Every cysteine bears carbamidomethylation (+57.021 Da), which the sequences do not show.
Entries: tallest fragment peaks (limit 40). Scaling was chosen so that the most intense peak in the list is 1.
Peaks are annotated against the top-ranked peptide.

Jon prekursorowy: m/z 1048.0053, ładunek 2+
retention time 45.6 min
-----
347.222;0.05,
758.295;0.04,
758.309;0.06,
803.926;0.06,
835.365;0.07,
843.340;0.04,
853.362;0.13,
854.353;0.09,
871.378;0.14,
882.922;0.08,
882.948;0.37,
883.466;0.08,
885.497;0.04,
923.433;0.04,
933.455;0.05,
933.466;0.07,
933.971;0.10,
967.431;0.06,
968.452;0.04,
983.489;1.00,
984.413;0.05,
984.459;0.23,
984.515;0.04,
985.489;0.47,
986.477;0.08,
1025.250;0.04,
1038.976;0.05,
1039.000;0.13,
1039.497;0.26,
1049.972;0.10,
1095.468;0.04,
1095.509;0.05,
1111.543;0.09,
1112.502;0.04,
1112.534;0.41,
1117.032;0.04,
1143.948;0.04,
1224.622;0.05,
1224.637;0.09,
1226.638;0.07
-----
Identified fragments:
b_7: 758.30
b_8-H2O: 853.36
b_8-NH3: 854.35
b_8: 871.38
y_16++: 882.95
y_17++: 933.47
y_17++ iso1: 933.97
b_9-NH3: 967.43
y_9: 983.49
b_9: 984.46
precursor-H2O++: 1039.00
precursor-NH3++: 1039.50
b_10-NH3: 1095.51
y_10: 1111.54
b_10: 1112.53
y_11: 1224.62
Likeliest peptide: DNTPNDTILQPSTMYGVTK (0.90)
Modified residues: none | Elemental formula: C89H143N23O33S | Calculated mass: 2093.9939 Da | Mass error: +1.0 ppm | Explained intensity: 64% | Bond coverage: 6 of 18 | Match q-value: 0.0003 | Protein: GDP-L-fucose synthase (NEF87_000166, A0ABY6HKD3) | Residues: 129-147 | Protein's organism: Candidatus Lokiarchaeum | Measured neutral mass: 2093.996 Da

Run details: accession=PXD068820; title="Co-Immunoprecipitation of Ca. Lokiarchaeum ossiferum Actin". Species of origin: Candidatus Lokiarchaeum ossiferum. Experimental condition: material: formaldehyde-crosslinked cell lysate; treatment: IgG beads (control); extract: immunoprecipitation, on-bead digest. The peptides result from digestion with trypsin. Analysis was carried out on timsTOF HT.